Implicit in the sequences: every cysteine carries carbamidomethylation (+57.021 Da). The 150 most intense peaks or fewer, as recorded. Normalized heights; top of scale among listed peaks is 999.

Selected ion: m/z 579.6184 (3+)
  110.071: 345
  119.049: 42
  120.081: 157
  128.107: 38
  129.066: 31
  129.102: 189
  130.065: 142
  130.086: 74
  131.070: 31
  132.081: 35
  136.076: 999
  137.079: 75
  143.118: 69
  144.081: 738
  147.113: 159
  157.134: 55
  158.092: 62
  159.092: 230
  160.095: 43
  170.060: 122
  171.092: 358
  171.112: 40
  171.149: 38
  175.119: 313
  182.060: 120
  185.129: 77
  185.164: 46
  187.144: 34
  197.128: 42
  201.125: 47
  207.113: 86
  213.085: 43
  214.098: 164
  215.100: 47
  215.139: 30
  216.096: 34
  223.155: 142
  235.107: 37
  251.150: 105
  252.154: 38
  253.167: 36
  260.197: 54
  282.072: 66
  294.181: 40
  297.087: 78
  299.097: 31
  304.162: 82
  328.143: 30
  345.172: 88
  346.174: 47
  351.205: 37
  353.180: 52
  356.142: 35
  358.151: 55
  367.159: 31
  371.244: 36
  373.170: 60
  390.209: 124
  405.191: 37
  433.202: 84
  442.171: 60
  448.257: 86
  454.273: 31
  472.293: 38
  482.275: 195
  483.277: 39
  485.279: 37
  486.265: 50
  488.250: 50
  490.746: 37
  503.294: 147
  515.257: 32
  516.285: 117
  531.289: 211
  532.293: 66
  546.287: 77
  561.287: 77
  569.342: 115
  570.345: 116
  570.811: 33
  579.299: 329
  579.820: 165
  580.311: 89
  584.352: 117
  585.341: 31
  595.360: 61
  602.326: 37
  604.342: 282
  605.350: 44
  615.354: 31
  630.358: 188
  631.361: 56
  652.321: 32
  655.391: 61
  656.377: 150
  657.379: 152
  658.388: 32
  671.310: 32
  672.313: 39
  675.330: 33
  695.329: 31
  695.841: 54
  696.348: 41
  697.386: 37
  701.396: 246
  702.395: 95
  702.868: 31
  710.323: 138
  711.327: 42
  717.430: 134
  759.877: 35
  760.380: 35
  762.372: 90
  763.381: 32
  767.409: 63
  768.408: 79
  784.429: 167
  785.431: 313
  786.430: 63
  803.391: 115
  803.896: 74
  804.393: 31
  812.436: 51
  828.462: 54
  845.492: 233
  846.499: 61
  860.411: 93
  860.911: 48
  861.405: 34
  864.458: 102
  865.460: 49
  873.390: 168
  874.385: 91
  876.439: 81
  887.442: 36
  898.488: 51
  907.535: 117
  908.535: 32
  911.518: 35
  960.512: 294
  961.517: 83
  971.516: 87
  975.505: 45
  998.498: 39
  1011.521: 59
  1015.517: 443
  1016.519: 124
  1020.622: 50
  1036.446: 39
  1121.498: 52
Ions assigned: 175.119 [y1+ +R], 531.289 [y4+ +S[Formyl]QL], 630.358 [y5+ +V], 701.396 [y6+ +A], 864.458 [y7+ +Y], 358.151 [b3+ +GYH], 710.323 [b7+], 873.390 [b8+ +Y], 1036.446 [b9+ +Y], 158.092 [y1-NH3+], 353.180 [int. PPSA], 110.071 [H immonium], 136.076 [Y immonium], 137.079 [Y immonium iso1], 532.293 [y4+ iso1], 631.361 [y5+ iso1], 702.395 [y6+ iso1], 711.327 [b7+ iso1], 865.460 [y7+ iso1], 874.385 [b8+ iso1]
Likeliest peptide: GYHPPSAYYAVS[Formyl]QLR
Confidence in the match: 0.60

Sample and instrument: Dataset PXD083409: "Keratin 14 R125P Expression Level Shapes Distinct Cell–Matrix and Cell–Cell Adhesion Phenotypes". The sample is from Homo sapiens. Recorded for this sample: material: integrin adhesion complexes from keratinocytes; time: 72 h culture; extract: DTBP-crosslinked integrin adhesion complex isolation, in-gel trypsin digestion. The enzyme used for digestion was trypsin. The instrument used was Q Exactive HF.